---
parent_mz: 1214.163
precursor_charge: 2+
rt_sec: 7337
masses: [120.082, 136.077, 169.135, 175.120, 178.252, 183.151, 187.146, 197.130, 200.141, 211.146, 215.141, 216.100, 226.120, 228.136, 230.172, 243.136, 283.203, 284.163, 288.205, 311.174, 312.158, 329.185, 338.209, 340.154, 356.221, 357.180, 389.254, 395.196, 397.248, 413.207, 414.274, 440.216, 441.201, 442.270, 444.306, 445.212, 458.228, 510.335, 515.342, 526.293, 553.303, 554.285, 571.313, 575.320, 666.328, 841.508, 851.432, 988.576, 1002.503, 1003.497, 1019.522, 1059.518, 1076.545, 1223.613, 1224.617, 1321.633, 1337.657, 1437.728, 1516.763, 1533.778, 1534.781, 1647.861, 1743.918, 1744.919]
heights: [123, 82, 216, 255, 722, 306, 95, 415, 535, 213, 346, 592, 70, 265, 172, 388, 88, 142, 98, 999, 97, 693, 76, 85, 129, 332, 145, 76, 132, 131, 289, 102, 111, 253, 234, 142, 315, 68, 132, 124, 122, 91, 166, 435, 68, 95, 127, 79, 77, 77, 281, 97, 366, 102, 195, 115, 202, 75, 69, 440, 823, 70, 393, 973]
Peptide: LTNIEIPIPVNFGPAFEGETIR
Certainty: 0.99
Runners-up: none found
Modified residues: none
Formula: C112H175N27O33
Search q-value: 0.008
Species: Desulfitobacterium hafniense
Order taken from the database: L1-T2, P7-I8, P9-V10, P14-A15, F16-E17, G18-E19
Assignments:
ion	m/z
b3-H2O+	311.174
b3+	329.185
int(TN)	216.100
int(NI-CO)	200.141
y14+	1533.778
y5+	575.320
b2-H2O+	197.130
y16+	1743.918
int(IE)	243.136
y10+	1076.545
b2+	215.141
int(NIE)	357.180
int(TNIE)	458.228
int(IP-CO)	183.151
a4+	414.274
y9+	1019.522
int(NI)	228.136
y1+	175.120
b4+	442.270
int(IP)	211.146
y12+	1337.657
b5+	571.313
y3+	389.254
int(PAFE)	445.212
int(IEI)	356.221
y7+	851.432
imm(F)	120.082
b5-H2O+	553.303
y11+	1223.613
y2+	288.205
b3-NH3+	312.158
y10-NH3+	1059.518
a2+	187.146
b5-NH3+	554.285
y9-NH3+	1002.503
int(IEI-H2O)	338.209
int(GPA)	226.120
y14-NH3+	1516.763

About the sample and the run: The material is from Desulfitobacterium hafniense DCB-2. The sample: strain: DCB-2; material: cells; extract: OFF-Gel peptide fraction; fraction: 01. Digestion was done with trypsin. The peptide ions were fragmented by HCD; the mass spectrometer was Orbitrap Fusion Lumos.